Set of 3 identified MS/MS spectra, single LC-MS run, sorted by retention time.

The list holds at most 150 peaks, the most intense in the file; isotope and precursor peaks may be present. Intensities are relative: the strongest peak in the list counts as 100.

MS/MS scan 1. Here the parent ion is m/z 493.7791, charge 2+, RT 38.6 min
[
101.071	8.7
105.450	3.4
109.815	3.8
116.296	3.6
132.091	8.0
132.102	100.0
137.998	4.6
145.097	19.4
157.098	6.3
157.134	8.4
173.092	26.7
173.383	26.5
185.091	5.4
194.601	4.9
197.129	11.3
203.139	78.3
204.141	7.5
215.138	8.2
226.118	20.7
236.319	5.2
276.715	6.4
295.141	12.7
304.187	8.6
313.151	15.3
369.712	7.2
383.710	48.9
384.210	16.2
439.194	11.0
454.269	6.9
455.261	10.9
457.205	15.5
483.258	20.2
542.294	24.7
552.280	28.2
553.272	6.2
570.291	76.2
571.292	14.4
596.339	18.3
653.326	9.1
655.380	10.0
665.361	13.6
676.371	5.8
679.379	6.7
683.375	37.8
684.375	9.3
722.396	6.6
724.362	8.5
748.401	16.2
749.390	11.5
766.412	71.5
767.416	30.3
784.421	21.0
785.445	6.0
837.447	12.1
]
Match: SPQSGLLTAL - confident, 99%
Share of listed intensity explained: 76%
Marked peaks:
mz,ion
132.10,y1
203.14,y2
304.19,y3
185.09,b2
313.15,b3
457.21,b5
570.29,b6
683.38,b7
784.42,b8
785.45,y8-17
295.14,b3-18
439.19,b5-18
552.28,b6-18
665.36,b7-18
766.41,b8-18
837.45,b9-18
157.10,a2
542.29,a6
655.38,a7
145.10,internal TA-28
173.09,internal TA
197.13,internal LT-18
215.14,internal LT
226.12,internal PQ
483.26,internal PQSGL
596.34,internal PQSGLL
101.07,Imm-Q
204.14,y2 13C
571.29,b6 13C
684.38,b7 13C
767.42,b8-18 13C

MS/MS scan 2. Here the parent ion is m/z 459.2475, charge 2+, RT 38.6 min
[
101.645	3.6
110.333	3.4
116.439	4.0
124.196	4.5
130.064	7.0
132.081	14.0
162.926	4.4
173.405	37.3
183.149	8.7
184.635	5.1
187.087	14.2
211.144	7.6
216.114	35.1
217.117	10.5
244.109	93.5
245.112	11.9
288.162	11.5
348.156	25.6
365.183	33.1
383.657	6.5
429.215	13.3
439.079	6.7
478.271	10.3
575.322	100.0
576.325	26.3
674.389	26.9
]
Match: GWVPIW(+31.99)K - fairly confident, 90%
Share of listed intensity explained: 79%; Organism: Ferrimicrobium acidiphilum
Marked peaks:
mz,ion
365.18,y2
478.27,y3
575.32,y4
288.16,y4(2+)
674.39,y5
244.11,b2
348.16,y2-17
216.11,a2
183.15,internal PI-28
211.14,internal PI
429.22,internal PIW(+31.99)
217.12,a2 13C
245.11,b2 13C
576.33,y4 13C

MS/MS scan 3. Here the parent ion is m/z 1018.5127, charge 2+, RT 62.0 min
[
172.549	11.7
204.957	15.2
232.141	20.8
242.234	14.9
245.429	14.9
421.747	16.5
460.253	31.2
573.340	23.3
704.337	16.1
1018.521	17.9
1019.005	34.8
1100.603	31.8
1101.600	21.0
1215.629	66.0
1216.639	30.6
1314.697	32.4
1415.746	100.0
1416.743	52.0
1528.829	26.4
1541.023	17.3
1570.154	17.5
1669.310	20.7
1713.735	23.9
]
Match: YGGTEITVDGEDLLILN(+0.98)GR - fairly confident, 90%
Share of listed intensity explained: 69%; Organism: Ferrimicrobium acidiphilum
Marked peaks:
mz,ion
232.14,y2
460.25,y4
573.34,y5
1100.60,y10
1215.63,y11
1314.70,y12
1415.75,y13
1528.83,y14
1018.52,prec(2+)
1101.60,y10 13C
1216.64,y11 13C
1416.74,y13 13C

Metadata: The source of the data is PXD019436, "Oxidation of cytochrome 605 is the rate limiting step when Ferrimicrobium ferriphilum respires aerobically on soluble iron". Organism of origin: Ferrimicrobium acidiphilum DSM 19497. Sample details: strain: DSM 19497; material: cells. The sample was digested using trypsin. MS/MS on Orbitrap Fusion, fragmentation by HCD.